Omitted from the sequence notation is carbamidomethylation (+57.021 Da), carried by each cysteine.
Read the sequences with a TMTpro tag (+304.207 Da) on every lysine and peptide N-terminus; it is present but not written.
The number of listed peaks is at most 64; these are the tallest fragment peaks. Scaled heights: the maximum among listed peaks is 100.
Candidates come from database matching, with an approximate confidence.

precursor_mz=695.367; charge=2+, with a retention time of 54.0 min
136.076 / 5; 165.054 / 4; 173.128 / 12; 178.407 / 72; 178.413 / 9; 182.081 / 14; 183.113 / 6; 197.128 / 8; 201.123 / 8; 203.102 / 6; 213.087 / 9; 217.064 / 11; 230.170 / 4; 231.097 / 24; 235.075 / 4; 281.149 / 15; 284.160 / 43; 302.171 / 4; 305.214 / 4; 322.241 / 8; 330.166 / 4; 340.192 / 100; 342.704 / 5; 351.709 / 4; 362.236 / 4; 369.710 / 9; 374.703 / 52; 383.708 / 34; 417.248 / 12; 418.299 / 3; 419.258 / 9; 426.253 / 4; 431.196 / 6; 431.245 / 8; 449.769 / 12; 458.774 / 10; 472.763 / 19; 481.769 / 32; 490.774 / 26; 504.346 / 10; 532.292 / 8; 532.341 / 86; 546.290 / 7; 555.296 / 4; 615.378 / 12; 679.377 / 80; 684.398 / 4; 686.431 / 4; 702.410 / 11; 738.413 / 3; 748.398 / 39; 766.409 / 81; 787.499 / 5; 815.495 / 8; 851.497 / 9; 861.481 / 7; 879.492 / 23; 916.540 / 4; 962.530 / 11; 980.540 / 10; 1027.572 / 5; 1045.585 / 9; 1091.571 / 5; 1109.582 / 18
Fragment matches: 532.341 = b3, 766.409 = b5, 679.377 = b4, 284.160 = internal-SLT-H2O, 748.398 = b5-H2O, 879.492 = b6, 1109.582 = b8, 281.149 = y2, 182.081 = y1, 615.378 = b4-CH4SO, 962.530 = b7-H2O, 702.410 = b5-CH4SO, 980.540 = b7, 504.346 = a3, 851.497 = a6, 1045.585 = b8-CH4SO, 419.258 = b2, 815.495 = b6-CH4SO, 861.481 = b6-H2O, 1091.571 = b8-H2O, 136.076 = imm(Y), 302.171 = internal-SLT, 916.540 = b7-CH4SO, 362.236 = b1, 305.214 = intact tag, 330.166 = internal-TEV, 738.413 = a5
Suggested sequence: GGIM(ox)SLTEVY (99%)
Formula: C55[13C]7H101N11[15N]2O20S | Monoisotopic mass: 1388.7182 Da | Matched intensity: 49% | Cleavages seen: 9 of 9 | Taxon: Homo sapiens | Observed mass: 1388.719 Da | Peptide ends: one end was not made by the enzyme

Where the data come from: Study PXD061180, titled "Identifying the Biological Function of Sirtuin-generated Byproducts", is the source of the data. The sample was sourced from Homo sapiens. Conditions of this sample: strain: HCT116; material: cell lysate; extract: soluble fraction after 48-58 °C heat gradient; multiplexed treatments: water control, O-acetyl-ADP-ribose, ADP-ribose, nicotinamide, NAD, AMP (1 mM each). The protein sample was treated with trypsin for digestion. The spectra come from Orbitrap Fusion Lumos, and fragmentation was by HCD.